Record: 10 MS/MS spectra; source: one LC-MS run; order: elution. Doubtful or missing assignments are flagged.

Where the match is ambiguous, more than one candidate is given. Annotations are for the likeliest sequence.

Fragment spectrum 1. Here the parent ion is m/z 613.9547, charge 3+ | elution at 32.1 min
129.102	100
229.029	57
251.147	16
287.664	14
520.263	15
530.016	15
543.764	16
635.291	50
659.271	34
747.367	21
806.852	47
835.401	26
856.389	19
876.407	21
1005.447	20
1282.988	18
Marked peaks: 520.263 y4+, 635.291 y5+, 747.367 b7+, 806.852 y14++, 835.401 y7+, 856.389 y15++, 876.407 b8+, 1005.447 b9+
Proposed peptide: KVGEGFEEETVDGRKC[+57.0215] (prob. 90%)
Theoretical neutral mass: 1838.8469 Da | Precursor neutral mass: 1838.842 Da | Residues whose order the peaks leave open: G3-E7, T10-V11, G13-C16

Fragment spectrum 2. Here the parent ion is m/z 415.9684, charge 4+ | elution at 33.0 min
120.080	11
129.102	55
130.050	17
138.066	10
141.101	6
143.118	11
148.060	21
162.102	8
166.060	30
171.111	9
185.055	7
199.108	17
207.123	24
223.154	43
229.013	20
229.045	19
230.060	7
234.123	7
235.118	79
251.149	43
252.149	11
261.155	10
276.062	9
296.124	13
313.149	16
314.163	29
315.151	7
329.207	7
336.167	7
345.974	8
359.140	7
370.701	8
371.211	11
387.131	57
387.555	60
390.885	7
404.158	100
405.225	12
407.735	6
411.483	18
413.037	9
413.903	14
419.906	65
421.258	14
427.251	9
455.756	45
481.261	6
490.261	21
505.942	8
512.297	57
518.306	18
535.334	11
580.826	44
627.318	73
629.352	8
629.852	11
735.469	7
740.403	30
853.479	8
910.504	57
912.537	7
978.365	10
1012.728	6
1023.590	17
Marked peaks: 130.050 y1-H2O+, 143.118 IG-CO internal, 148.060 y1+, 171.111 IG internal, 207.123 PH-CO internal, 223.154 HI-CO internal, 235.118 PH internal, 251.149 HI internal, 276.062 C[+57.0215]D internal, 314.163 y5++, 370.701 y6++, 387.131 b3-NH3+, 387.555 y10+++, 404.158 b3+, 405.225 PHIG internal, 419.906 y11+++, 427.251 y7++, 455.756 y8++, 490.261 y4+, 512.297 y9++, 518.306 PHIGL internal, 580.826 y10++, 627.318 y5+, 629.352 y11++, 629.852 y11++ 13C, 740.403 y6+, 853.479 y7+, 910.504 y8+, 1023.590 y9+
Proposed peptide: KC[+57.0215]DPHIGLLHR[+28.0313]GTE (prob. 85%)
Theoretical neutral mass: 1659.8515 Da | Precursor neutral mass: 1659.844 Da | Residues whose order the peaks leave open: K1-D3, R11-T13

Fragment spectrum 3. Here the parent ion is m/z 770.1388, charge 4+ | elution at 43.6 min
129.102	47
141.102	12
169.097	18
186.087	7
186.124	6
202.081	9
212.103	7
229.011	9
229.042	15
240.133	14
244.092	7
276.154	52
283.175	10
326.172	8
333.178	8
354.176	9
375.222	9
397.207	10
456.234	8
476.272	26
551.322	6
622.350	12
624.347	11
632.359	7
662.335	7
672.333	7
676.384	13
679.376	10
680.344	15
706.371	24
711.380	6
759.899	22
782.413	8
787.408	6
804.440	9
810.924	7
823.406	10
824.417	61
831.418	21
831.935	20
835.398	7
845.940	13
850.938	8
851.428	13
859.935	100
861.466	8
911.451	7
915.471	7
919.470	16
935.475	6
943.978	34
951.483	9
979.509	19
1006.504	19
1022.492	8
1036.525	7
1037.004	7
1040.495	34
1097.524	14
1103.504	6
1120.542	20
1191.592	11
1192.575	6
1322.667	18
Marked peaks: 141.102 PA-CO internal, 169.097 PA internal, 186.087 QG internal, 202.081 NS internal, 240.133 PAA internal, 244.092 DQ internal, 276.154 y2+, 283.175 PK[+57.0215] internal, 326.172 PVE internal, 354.176 AQGP internal, 375.222 y3+, 397.207 PVEA internal, 456.234 b10++, 476.272 y4+, 624.347 b7+, 676.384 y6+, 679.376 PK[+57.0215]PVEA internal, 680.344 y13++, 711.380 b8+, 759.899 b15++, 782.413 b9+, 787.408 y7-NH3+, 804.440 y7+, 824.417 b16++, 850.938 b17-H2O++, 851.428 b17-NH3++, 859.935 b17++, 911.451 b10+, 919.470 y8+, 935.475 b19-NH3++, 943.978 b19++, 979.509 b20++, 1006.504 y9+, 1022.492 b11-H2O+, 1036.525 b21++, 1040.495 b11+, 1103.504 y10-NH3+, 1120.542 y10+, 1191.592 y11+, 1192.575 b24-H2O++, 1322.667 b13+
Proposed peptide: KAQGPAASAEEPK[+57.0215]PVEAPAANSDQTVTVKE (prob. 60%) or KAQGPAASAEE[+57.0215]PKPVEAPAANSDQTVTVKE (prob. 10%)
The doubt is over which residue is modified.
Precursor neutral mass: 3076.526 Da

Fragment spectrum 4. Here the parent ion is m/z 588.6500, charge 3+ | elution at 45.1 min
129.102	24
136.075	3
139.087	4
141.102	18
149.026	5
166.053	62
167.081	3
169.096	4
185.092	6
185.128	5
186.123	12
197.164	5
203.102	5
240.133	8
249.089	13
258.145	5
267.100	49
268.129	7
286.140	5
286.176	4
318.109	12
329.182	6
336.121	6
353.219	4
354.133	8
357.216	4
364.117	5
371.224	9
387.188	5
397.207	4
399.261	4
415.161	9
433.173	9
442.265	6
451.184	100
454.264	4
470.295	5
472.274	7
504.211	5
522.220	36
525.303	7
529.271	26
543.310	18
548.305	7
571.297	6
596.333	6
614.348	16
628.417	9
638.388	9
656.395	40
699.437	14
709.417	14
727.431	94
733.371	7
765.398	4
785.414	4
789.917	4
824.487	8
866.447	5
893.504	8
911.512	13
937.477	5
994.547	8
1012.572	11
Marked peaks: 129.102 y1-H2O+, 141.102 b2-H2O++, 529.271 y6+, 733.371 y15++, 765.398 y8+, 785.414 b7+, 789.917 y16++, 866.447 y9+
Proposed peptide: K[+57.0215]IGSLDNITHVPGGGNK (prob. 30%) or [+57.0215]-KIGSLDNITHVPGGGNK (prob. 10%)
The doubt is over which residue is modified.
Precursor neutral mass: 1762.928 Da

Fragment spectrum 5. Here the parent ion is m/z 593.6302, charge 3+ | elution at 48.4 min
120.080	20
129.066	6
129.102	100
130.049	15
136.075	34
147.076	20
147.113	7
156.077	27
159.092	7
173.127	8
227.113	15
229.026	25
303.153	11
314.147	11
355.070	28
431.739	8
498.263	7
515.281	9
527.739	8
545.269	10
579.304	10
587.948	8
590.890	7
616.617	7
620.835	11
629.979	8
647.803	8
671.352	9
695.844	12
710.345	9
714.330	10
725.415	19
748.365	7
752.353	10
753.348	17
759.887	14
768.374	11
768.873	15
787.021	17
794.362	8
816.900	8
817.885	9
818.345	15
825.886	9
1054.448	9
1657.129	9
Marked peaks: 129.066 y1-H2O+, 130.049 y1-NH3+, 136.075 imm(Y), 147.076 y1+, 431.739 b8++, 498.263 b5-NH3+, 515.281 b5+, 527.739 y9++, 587.948 p-NH3+++, 620.835 b12++, 725.415 b7+, 759.887 b14++, 768.374 y14++, 768.873 y14++ 13C, 816.900 b15++, 818.345 y7+, 825.886 y15++, 1054.448 y9+
Proposed peptide: KN[+0.9840]GLTPLHVAAHYDNQ (prob. 90%)
Theoretical neutral mass: 1777.8747 Da | Precursor neutral mass: 1777.869 Da | Residues whose order the peaks leave open: G3-T5, P6-L7, A10-H12, Y13-D14

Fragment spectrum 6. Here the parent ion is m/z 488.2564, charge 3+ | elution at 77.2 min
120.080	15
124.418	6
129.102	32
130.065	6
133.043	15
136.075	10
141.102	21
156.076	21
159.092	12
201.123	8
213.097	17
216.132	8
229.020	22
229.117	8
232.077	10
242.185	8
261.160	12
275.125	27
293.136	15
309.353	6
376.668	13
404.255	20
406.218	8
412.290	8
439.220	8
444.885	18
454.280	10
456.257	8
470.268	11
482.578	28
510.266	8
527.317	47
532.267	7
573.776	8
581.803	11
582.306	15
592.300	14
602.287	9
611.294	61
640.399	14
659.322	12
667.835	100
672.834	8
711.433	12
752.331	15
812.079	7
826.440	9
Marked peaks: 133.043 imm(C(cam)), 156.076 y1+, 159.092 imm(W), 242.185 b2+, 275.125 y2-H2O+, 293.136 y2+, 376.668 y5++, 406.218 y3+, 482.578 p-NH3+++, 527.317 b4+, 592.300 y4+, 602.287 y9-H2O++, 611.294 y9++, 640.399 b5+, 667.835 y10++, 711.433 b6+, 752.331 y5+
Proposed peptide: KLLD[+57.0215]IAC[+57.0215]WIHH (prob. 65%)
Precursor neutral mass: 1461.747 Da

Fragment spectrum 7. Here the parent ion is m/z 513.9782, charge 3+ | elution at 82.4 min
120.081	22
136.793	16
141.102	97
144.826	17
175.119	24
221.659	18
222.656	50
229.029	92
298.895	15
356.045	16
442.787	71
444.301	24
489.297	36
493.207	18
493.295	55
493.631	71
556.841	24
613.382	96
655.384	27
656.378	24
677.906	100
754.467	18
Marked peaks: 175.119 y1+, 222.656 y3++, 442.787 y7++, 444.301 y3+, 556.841 y9++, 613.382 y10++, 655.384 y5-NH3+, 677.906 y11++, 754.467 y6-NH3+
Proposed peptide: GKEIIDLVLDRIR (prob. 99%)
Theoretical neutral mass: 1538.9144 Da | Precursor neutral mass: 1538.913 Da | Residues whose order the peaks leave open: G1-K2, I5-D6, L7-D10, R11-I12

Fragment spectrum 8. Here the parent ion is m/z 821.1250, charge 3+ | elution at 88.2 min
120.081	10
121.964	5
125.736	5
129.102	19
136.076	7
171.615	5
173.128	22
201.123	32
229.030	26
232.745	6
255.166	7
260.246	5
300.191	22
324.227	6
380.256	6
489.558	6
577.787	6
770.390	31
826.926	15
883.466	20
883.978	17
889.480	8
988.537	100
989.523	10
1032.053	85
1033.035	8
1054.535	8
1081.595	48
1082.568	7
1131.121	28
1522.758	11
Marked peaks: 120.081 imm(F), 173.128 a2+, 201.123 b2+, 300.191 b3+, 324.227 PIL internal, 770.390 y13++, 826.926 y14++, 883.466 y15++, 988.537 y17++, 1032.053 y18++, 1054.535 y9-NH3+, 1081.595 y19++, 1131.121 y20++
Proposed peptide: SIVVSPILIPENQRQPFPRDVG (prob. 90%)
Theoretical neutral mass: 2460.3489 Da | Precursor neutral mass: 2460.353 Da | Residues whose order the peaks leave open: S1-I2, P6-I7, P10-G22

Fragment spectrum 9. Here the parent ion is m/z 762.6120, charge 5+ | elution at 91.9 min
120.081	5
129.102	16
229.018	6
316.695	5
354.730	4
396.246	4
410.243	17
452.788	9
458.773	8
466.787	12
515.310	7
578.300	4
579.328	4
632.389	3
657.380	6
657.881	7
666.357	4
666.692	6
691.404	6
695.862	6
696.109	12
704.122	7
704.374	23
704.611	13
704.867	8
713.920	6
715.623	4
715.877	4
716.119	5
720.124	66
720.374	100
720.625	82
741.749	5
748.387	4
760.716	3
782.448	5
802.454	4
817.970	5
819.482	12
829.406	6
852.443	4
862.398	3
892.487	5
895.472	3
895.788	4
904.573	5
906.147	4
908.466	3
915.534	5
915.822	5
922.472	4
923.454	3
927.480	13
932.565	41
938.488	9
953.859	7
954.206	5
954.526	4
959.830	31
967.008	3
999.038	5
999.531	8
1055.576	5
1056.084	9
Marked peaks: 316.695 y5++, 410.243 b7++, 466.787 b8++, 515.310 b9++, 632.389 y5+, 657.380 y12++, 657.881 y12++ 13C, 666.357 y18+++, 666.692 y18+++ 13C, 713.920 y13++, 741.749 y20+++, 782.448 y14++, 802.454 b7-NH3+, 817.970 y15++, 819.482 b7+, 904.573 a8+, 915.534 b8-NH3+, 927.480 y25+++, 932.565 b8+, 959.830 y26+++, 999.038 y18++, 1055.576 y19++, 1056.084 y19++ 13C
Proposed peptide: KLIQHAQIPPEDSEIITNM[+15.9949]AHLGVPIVTDSTLRR (prob. 90%)
Theoretical neutral mass: 3808.0305 Da | Precursor neutral mass: 3808.024 Da | Residues whose order the peaks leave open: K1-Q7, P10-E14, T17-M19, G23-D29, S30-R34

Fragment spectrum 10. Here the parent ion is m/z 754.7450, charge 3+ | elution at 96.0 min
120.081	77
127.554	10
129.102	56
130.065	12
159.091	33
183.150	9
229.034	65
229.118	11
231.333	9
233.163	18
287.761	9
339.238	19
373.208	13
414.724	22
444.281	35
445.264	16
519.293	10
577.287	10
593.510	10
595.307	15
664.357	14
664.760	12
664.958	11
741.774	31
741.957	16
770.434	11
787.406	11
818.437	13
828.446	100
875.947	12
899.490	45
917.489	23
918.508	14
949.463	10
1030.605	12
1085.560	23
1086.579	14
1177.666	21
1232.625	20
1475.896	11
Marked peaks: 120.081 imm(F), 159.091 imm(W), 229.118 DL internal, 339.238 PLK internal, 414.724 y8++, 444.281 y4+, 595.307 PESAPL internal, 664.357 y12-H2O++, 770.434 b6+, 828.446 y8+, 899.490 y9+, 1030.605 b8+, 1085.560 y10+, 1177.666 b9+, 1232.625 y11+
Proposed peptide: KK[+57.0215]EDLVFIFWAPESAPLKS (prob. 15%) or KKED[+57.0215]LVFIFWAPESAPLKS (prob. 15%) or KKE[+57.0215]DLVFIFWAPESAPLKS (prob. 10%)
The doubt is over which residue is modified.
Precursor neutral mass: 2261.213 Da

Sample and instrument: The sample comes from Homo sapiens. Sample details: material: frontal cortex; clinical group: Alzheimer's disease. Digestion: Lys-N. Spectra were recorded on Orbitrap Eclipse using HCD fragmentation.